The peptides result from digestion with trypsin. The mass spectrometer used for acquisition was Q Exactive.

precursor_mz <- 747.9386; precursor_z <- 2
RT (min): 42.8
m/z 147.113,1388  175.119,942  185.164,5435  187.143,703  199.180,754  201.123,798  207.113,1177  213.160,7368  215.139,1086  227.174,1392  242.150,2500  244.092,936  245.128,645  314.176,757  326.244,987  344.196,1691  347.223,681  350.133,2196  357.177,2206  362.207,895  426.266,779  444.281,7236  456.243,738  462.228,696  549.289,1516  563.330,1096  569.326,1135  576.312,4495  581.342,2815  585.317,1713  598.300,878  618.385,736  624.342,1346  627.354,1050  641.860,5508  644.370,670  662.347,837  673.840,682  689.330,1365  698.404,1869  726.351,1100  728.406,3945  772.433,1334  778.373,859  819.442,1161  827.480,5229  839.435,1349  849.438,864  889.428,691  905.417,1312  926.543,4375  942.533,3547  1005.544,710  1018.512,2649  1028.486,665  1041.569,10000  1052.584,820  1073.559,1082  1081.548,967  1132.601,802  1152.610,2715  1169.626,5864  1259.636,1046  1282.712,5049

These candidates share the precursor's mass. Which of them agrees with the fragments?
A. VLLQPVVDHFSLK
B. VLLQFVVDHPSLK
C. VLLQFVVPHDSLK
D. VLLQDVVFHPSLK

Pick D, VLLQDVVFHPSLK.

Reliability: very high, 99%
Matched peaks:
- y1, 147.113
- a2, 185.164
- int LL-CO, 199.180
- int SL, 201.123
- b2, 213.160
- int LL, 227.174
- int LQ, 242.150
- int QD, 244.092
- b3, 326.244
- int LQD, 357.177
- y4-H2O, 426.266
- y4, 444.281
- int LQDV, 456.243
- y5-H2O, 563.330
- b5, 569.326
- y10-H2O²⁺, 576.312
- y5, 581.342
- y10²⁺, 585.317
- y11²⁺, 641.860
- y12²⁺, 698.404
- y6, 728.406
- y7, 827.480
- y8, 926.543
- y9, 1041.569
- y10-NH3, 1152.610
- y10, 1169.626
- y11, 1282.712